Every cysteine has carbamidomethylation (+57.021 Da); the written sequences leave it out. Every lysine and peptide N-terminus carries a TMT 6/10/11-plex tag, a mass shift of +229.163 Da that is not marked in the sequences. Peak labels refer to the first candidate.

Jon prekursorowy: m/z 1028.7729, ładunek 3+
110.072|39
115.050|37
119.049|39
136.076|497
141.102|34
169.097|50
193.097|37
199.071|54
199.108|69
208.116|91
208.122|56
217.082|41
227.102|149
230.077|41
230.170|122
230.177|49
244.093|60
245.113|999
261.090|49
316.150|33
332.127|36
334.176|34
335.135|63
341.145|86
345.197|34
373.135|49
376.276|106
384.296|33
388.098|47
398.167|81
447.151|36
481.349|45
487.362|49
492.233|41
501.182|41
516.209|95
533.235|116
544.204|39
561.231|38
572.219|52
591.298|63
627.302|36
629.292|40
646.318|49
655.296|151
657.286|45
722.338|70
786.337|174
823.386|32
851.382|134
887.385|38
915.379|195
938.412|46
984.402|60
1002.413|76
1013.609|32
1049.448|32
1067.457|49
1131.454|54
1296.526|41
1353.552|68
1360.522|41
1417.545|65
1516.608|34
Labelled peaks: y2 +PE at 245.113, y3 +A at 316.150, b1 +D at 345.197, b2 +M(+15.99) at 492.233, b3 +Y at 655.296, b4 +M at 786.337, b5 +E at 915.379, b6 +S at 1002.413, b7 +E at 1131.454, b10 +GGD at 1360.522, b11 +G at 1417.545, y2-H2O at 227.102, b3-CH4SO at 591.298, b4-CH4SO at 722.338, b5-CH4SO at 851.382, b6-CH4SO at 938.412, b6-H2O at 984.402, b7-CH4SO at 1067.457, b10-CH4SO at 1296.526, b11-CH4SO at 1353.552, b12-CH4SO at 1516.608, a3 at 627.302, a5 at 887.385, int(GG) at 115.050, int(AP-CO) at 141.102, int(AP) at 169.097, int(ES-H2O) at 199.071, int(ES) at 217.082, int(GGD) at 230.077, int(EN) at 244.093, int(ME) at 261.090, int(MEA) at 332.127, int(GYL) at 334.176, int(NGY) at 335.135, int(PEN) at 341.145, int(PENG) at 398.167, int(PENGY) at 561.231, Imm-Y at 136.076, cleaved tag at 230.170
Potential peptides:
- DM(+15.99)YMESEGGDGYLAPENGYLMEAAPE [90%]
Mods: oxidation on M2
Formula: C129[13C]4H195N28[15N]O49S3
Bond coverage: 11 of 25
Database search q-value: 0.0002

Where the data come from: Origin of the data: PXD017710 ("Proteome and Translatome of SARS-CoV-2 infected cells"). The material is from Homo sapiens. Digestion enzyme: trypsin. MS2 spectra: HCD, acquired on Q Exactive HF.